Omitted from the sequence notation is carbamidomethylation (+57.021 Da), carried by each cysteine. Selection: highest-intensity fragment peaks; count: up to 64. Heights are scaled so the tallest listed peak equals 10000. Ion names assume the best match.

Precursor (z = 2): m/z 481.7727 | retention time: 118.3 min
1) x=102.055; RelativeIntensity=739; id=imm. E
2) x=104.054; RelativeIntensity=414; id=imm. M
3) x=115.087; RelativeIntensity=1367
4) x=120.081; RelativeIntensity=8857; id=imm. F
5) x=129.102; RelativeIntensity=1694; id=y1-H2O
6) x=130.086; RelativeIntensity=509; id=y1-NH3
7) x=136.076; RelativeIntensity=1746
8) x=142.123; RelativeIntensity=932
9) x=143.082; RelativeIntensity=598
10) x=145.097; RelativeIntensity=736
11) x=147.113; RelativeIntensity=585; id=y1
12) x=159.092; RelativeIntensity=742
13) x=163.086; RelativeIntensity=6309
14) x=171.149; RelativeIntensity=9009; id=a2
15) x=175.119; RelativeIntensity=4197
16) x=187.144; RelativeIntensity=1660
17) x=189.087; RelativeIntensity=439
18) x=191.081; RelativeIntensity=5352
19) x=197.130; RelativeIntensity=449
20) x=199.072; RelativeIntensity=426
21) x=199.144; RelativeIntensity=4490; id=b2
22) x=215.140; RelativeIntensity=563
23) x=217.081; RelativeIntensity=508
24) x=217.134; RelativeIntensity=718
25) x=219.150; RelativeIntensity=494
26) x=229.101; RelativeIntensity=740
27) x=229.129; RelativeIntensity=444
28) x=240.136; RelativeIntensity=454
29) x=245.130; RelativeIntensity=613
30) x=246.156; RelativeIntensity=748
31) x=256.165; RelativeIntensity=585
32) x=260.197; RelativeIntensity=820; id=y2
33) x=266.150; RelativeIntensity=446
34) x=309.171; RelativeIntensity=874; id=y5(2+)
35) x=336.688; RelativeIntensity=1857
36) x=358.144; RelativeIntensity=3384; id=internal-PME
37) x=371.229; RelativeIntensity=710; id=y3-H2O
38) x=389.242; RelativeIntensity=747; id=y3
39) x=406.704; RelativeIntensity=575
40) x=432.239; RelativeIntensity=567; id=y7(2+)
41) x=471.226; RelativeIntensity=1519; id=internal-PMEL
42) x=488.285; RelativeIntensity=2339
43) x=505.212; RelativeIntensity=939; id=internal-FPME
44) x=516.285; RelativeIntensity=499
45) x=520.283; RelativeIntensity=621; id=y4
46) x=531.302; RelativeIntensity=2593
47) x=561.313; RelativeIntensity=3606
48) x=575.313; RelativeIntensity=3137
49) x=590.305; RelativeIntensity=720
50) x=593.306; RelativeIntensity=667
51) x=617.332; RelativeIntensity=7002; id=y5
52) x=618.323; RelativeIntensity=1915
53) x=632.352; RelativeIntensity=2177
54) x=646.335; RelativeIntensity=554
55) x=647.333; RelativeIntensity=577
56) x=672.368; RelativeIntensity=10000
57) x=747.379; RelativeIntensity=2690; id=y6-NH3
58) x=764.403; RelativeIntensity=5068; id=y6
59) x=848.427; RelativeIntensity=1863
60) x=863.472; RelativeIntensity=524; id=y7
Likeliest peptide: VVFPMELK
Estimated confidence: 99%
Modified residues: none | Elemental formula: C46H75N9O11S | Theoretical neutral mass: 961.5307 Da | Error: +0.2 ppm | Intensity explained: 45% | Bond coverage: 7 of 7 | Observed mass: 961.531 Da | Order taken from the database: none

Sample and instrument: The digestion used trypsin. Acquisition instrument: Q Exactive.